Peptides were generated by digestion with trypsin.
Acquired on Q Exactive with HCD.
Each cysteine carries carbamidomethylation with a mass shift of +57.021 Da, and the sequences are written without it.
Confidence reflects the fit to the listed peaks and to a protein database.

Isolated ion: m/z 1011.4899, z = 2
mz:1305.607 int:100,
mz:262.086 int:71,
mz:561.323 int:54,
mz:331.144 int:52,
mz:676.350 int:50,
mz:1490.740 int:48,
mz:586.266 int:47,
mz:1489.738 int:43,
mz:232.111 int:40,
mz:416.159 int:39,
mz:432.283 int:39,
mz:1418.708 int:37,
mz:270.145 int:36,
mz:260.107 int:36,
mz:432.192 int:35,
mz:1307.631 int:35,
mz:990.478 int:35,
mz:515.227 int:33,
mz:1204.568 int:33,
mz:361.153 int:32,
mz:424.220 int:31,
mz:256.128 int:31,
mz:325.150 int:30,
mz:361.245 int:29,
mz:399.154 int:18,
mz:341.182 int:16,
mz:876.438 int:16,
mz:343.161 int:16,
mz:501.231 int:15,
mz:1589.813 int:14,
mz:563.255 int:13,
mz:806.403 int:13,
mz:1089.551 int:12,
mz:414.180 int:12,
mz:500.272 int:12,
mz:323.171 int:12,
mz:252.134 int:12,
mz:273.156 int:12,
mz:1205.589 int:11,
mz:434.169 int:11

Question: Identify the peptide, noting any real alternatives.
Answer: TATCVAITDVNAEDEATLK
Match confidence: 99%

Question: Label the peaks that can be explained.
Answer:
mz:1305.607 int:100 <y(12)+>,
mz:262.086 int:71 <internal-TC>,
mz:561.323 int:54 <y(5)+>,
mz:331.144 int:52 <internal-CVA>,
mz:676.350 int:50 <y(6)+>,
mz:1490.740 int:48 <y(14)+ iso1>,
mz:586.266 int:47 <b(6)-H2O+>,
mz:1489.738 int:43 <y(14)+>,
mz:232.111 int:40 <internal-CV-CO>,
mz:416.159 int:39 <b(4)-H2O+>,
mz:432.283 int:39 <y(4)+>,
mz:1418.708 int:37 <y(13)+>,
mz:270.145 int:36 <none>,
mz:260.107 int:36 <internal-CV>,
mz:432.192 int:35 <internal-ATCV>,
mz:1307.631 int:35 <none>,
mz:990.478 int:35 <y(9)+>,
mz:515.227 int:33 <b(5)-H2O+>,
mz:1204.568 int:33 <y(11)+>,
mz:361.153 int:32 <internal-TCV>,
mz:424.220 int:31 <none>,
mz:256.128 int:31 <b(3)-H2O+>,
mz:325.150 int:30 <none>,
mz:361.245 int:29 <y(3)+>,
mz:399.154 int:18 <none>,
mz:341.182 int:16 <none>,
mz:876.438 int:16 <y(8)+>,
mz:343.161 int:16 <none>,
mz:501.231 int:15 <none>,
mz:1589.813 int:14 <none>,
mz:563.255 int:13 <none>,
mz:806.403 int:13 <none>,
mz:1089.551 int:12 <y(10)+>,
mz:414.180 int:12 <none>,
mz:500.272 int:12 <none>,
mz:323.171 int:12 <none>,
mz:252.134 int:12 <none>,
mz:273.156 int:12 <none>,
mz:1205.589 int:11 <none>,
mz:434.169 int:11 <b(4)+>

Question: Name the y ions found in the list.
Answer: y3, y4, y5, y6, y8, y9, y10, y11, y12, y13 and y14.

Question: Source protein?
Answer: 60S ribosomal protein L7a (LMXM_07_0510, E9AL63), residues 230 to 248 (not unique: other genes encoding it, 1).

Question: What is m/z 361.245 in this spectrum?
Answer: That peak, m/z 361.245, is y(3)+: the last 3 residues (TLK), charge 1+.

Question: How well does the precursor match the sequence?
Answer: The m/z should be 1011.4884 in theory, so the error is +1.5 ppm.